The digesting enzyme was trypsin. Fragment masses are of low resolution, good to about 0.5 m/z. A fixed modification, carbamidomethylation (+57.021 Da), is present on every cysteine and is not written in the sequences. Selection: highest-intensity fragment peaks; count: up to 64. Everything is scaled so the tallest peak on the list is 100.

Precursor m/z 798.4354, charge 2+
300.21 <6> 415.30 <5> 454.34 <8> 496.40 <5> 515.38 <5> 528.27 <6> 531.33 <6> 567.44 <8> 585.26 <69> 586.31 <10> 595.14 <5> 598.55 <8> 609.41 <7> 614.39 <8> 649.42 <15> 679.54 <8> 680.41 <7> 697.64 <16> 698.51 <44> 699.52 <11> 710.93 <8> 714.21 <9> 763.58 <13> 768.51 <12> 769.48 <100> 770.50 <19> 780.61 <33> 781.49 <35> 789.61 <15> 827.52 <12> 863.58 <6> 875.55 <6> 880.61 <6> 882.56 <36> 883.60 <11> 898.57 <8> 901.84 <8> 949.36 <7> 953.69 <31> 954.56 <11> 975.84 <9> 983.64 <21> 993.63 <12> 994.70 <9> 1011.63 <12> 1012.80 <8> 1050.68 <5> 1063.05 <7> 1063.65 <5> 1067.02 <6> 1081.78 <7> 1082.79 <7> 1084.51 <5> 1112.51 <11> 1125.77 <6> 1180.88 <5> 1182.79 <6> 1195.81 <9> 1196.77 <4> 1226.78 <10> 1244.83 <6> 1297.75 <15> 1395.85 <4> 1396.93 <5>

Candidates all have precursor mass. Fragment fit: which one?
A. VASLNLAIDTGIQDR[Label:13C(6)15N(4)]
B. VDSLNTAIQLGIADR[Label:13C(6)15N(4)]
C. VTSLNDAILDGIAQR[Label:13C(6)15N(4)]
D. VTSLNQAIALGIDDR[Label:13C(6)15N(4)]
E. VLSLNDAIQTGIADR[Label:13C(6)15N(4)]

Select D (VTSLNQAIALGIDDR[Label:13C(6)15N(4)]). b and y ions with a match: 3 for A, 3 for B, 6 for C, 17 for D and 5 for E.

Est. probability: 99%
Peak annotations: 769.48 y7, 585.26 y5, 698.51 y6, 882.56 y8, 953.69 y9, 983.64 a10, 770.50 y7 isotope, 789.61 precursor-H2O++, 993.63 b10-H2O, 827.52 b8, 1011.63 b10, 954.56 y9 isotope, 883.60 y8 isotope, 699.52 y6 isotope, 586.31 y5 isotope, 1195.81 y11, 994.70 b10-H2O isotope, 1012.80 b10 isotope, 898.57 b9, 598.55 y11++, 1081.78 y10, 300.21 y2, 528.27 y4, 880.61 b9-H2O, 415.30 y3, 1050.68 b11-H2O, 1063.65 y10-H2O, 515.38 b5, 1196.77 y11 isotope, 1395.85 y13